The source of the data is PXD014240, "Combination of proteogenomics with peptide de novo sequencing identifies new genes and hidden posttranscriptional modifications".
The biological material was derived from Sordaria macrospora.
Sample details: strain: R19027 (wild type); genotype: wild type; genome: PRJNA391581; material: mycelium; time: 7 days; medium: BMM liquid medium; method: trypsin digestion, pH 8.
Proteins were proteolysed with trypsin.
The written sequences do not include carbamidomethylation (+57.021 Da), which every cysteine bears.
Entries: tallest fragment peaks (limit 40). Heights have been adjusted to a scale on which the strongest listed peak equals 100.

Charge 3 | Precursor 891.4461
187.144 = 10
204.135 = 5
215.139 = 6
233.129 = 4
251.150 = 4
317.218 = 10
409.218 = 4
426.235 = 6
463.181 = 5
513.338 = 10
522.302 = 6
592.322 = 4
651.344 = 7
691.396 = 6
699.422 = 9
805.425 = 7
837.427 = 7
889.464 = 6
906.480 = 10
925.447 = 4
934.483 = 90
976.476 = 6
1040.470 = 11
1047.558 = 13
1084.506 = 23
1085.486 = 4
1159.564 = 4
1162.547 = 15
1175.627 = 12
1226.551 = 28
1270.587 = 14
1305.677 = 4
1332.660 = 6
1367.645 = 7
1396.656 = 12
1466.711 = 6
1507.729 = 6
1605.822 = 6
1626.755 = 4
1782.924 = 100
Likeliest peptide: LHNVQVNTPYSDEGALPWELYAR (99%)
PTMs: none
Chemical formula: C121H178N32O37
Theoretical neutral mass: 2671.3031 Da
Error: +5.0 ppm
Intensity explained: 37%
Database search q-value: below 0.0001
Organism: Sordaria macrospora
Residues whose order the peaks leave open: L1-H2, N3-Q5, P9-E13, G14-A15, Y21-R23
Ions assigned:
* 409.218 = y3 +YAR
* 522.302 = y4 +L
* 651.344 = y5 +E
* 837.427 = y6 +W
* 934.483 = y7 +P
* 1047.558 = y8 +L
* 1175.627 = y10 +GA
* 251.150 = b2 +LH
* 592.322 = b5 +NVQ
* 691.396 = b6 +V
* 805.425 = b7 +N
* 906.480 = b8 +T
* 925.447 = y16-H2O 2+
* 889.464 = b8-NH3
* 463.181 = int. PYSD